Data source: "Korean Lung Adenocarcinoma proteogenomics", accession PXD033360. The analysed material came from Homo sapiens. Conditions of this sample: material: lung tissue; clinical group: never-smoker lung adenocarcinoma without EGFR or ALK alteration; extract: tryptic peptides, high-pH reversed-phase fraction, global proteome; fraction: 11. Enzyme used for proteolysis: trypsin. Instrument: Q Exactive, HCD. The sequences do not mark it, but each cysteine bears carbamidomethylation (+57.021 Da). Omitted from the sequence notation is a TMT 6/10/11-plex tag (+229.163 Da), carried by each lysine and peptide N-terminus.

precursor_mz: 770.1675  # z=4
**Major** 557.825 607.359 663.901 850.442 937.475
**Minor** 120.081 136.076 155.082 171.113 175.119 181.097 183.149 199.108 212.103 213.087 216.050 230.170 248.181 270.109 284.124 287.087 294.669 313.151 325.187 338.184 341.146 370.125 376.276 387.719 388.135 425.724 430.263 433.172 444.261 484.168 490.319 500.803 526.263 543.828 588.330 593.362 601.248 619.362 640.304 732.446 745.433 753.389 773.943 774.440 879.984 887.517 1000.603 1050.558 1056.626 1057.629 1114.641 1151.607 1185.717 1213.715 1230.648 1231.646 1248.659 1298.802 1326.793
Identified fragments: 557.83 [b(8)(2+)], 607.36 [b(9)(2+)], 850.44 [y(7)], 937.48 [y(8)], 663.90 [b(10)(2+)], 270.11 [int. GPD], 1248.66 [y(11)], 213.09 [int. PD], 500.80 [b(7)(2+)], 230.17 [tag ion], 136.08 [imm. Y], 1114.64 [b(8)], 444.26 [b(6)(2+)], 774.44 [b(12)(2+) iso1], 1050.56 [y(9)], 181.10 [int. PT-H2O], 879.98 [b(14)(2+)], 640.30 [y(5)], 325.19 [int. PLN], 284.12 [int. PDA], 745.43 [b(11)(2+)], 155.08 [int. GP], 1151.61 [y(10)], 887.52 [b(6)], 1213.72 [b(9)], 171.11 [int. PT-CO], 175.12 [y(1)], 753.39 [y(6)], 199.11 [int. PT], 433.17 [int. YGPD], 1326.79 [b(10)], 1185.72 [a(9)], 341.15 [int. GPDA], 773.94 [b(12)(2+)], 588.33 [b(3)], 1000.60 [b(7)], 1231.65 [y(11)-H2O iso1], 294.67 [b(3)(2+)], 425.72 [y(7)(2+)], 526.26 [y(4)], 1298.80 [a(10)], 387.72 [b(5)(2+)], 1230.65 [y(11)-H2O], 338.18 [y(2)]
Matches:
#1 RSDSVILNVLYGPDAPTISPLNTSYR (very strong)
Monoisotopic mass: 3076.6396 Da; Precursor mass error: +0.4 ppm; Intensity explained: 76%; Protein match: Cell adhesion molecule CEACAM5 (CEACAM5, P06731); Neutral mass: 3076.641 Da; Stretches of unproven order: R1-D3, S4-V5, P13-D14, T23-S24